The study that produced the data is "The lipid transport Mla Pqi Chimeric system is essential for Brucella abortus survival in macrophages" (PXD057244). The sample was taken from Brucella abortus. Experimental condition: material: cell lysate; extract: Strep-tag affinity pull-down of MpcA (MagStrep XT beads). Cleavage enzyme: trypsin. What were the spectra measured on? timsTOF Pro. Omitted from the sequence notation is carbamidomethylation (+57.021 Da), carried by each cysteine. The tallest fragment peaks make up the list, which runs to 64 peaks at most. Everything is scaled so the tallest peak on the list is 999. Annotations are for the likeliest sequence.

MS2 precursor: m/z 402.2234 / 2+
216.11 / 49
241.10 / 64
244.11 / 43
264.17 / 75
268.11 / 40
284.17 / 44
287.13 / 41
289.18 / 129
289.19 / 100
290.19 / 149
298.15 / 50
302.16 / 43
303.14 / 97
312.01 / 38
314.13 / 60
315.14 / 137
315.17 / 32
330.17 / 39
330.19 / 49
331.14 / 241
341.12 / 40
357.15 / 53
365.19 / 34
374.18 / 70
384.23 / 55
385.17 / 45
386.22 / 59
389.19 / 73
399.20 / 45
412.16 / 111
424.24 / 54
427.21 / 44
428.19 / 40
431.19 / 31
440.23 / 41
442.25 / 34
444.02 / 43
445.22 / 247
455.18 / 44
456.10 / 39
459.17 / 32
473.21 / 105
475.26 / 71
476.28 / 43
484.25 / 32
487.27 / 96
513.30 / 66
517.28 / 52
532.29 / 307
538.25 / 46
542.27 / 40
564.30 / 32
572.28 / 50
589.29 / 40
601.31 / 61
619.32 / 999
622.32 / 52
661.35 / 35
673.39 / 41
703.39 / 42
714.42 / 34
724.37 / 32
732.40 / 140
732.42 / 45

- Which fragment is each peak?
    289.19 y(3)
  475.26 y(4)
  532.29 y(5)
  619.32 y(6)
  732.40 y(7)
  601.31 y(6)-18
  315.14 internal GWA
  331.14 internal SGW

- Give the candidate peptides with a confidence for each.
  1. ALSGWAAK [confident, 99%]